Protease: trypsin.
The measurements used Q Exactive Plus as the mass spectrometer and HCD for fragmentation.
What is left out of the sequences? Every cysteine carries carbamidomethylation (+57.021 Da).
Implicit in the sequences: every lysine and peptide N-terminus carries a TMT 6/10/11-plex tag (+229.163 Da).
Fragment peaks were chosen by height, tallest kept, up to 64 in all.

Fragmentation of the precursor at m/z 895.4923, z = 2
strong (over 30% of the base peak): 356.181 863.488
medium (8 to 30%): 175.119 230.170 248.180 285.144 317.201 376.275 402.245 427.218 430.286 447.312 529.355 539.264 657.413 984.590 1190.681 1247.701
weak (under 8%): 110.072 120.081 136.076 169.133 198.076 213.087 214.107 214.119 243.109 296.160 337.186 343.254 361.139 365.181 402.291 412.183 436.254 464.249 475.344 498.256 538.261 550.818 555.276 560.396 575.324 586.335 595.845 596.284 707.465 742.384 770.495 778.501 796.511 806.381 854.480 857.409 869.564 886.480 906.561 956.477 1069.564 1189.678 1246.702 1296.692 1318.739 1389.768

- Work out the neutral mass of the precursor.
  Neutral mass: 1788.970 Da; formula: (m/z − 1.00728) × 2.

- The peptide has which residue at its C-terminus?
  R, that is, arginine.

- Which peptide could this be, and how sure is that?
  SIVQLVDM[+15.9949]AADQVR
Probability correct: 99%
Other contenders: n/a

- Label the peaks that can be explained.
  - 175.119: y1
- 230.170: intact tag
- 317.201: b1
- 402.245: y3
- 402.291: a2
- 430.286: b2
- 529.355: b3
- 657.413: b4
- 742.384: y7-CH4SO
- 770.495: b5
- 806.381: y7
- 857.409: y8-CH4SO
- 863.488: precursor-CH4SO²⁺
- 869.564: b6
- 886.480: precursor-H2O²⁺
- 956.477: y9-CH4SO
- 984.590: b7
- 1069.564: y10-CH4SO
- 1296.692: y12-CH4SO

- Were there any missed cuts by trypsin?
  Missed sites: 0.

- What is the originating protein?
  HAMP domain-containing protein (E8L03_05900, A0ABX6NFC7), residues 547 to 560; it is shared, with other genes numbering 1.

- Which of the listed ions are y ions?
  y1, y3 and y7.